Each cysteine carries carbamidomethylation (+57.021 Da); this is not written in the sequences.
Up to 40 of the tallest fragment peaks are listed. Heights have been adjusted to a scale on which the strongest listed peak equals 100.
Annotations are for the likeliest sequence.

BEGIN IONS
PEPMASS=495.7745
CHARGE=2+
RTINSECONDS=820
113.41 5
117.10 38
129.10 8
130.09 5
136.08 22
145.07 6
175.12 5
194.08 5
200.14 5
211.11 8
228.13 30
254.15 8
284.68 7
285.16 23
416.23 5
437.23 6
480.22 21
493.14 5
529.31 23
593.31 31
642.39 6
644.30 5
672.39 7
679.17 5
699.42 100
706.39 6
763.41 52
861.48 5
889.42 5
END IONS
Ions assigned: 175.12 (y1 +R); 480.22 (y4 +AM(ox)S); 593.31 (y5 +L); 706.39 (y6 +I); 763.41 (y7 +G); 228.13 (b2 +VQ); 285.16 (b3 +G); 416.23 (y4-CH4SO); 529.31 (y5-CH4SO); 642.39 (y6-CH4SO); 699.42 (y7-CH4SO); 437.23 (y8-H2O²⁺); 211.11 (b2-NH3); 200.14 (a2)
Peptide call: VQGILAM(ox)SR
Match probability: 0.99
Lower-ranked matches: none found
Modified residues: oxidation on M7
Intensity explained: 70%
Bond coverage: 5 of 8
Source protein: Protein phosphatase 1L (Ppm1l, Q8BHN0)
Organism: Mus musculus
Precursor neutral mass: 989.534 Da
Stretches of unproven order: V1-Q2, A6-S8

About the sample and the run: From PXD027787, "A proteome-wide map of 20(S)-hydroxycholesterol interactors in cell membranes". Sample organism: Mus musculus. A biotinylated, photoreactive chemoproteomics probe mimicking the osteogenic oxysterol 20(S)-hydroxycholesterol was used to map its protein interactors in membranes of living mouse fibroblasts. Probe pulldowns with competition by 20(S)-hydroxycholesterol and related sterols were quantified by TMT multiplexing or label-free analysis. Sample conditions: strain: NIH3T3; material: cell lysate; extract: biotinylated 20(S)-hydroxycholesterol probe pulldown. Digestion of the proteins employed trypsin. The data were collected using HCD fragmentation.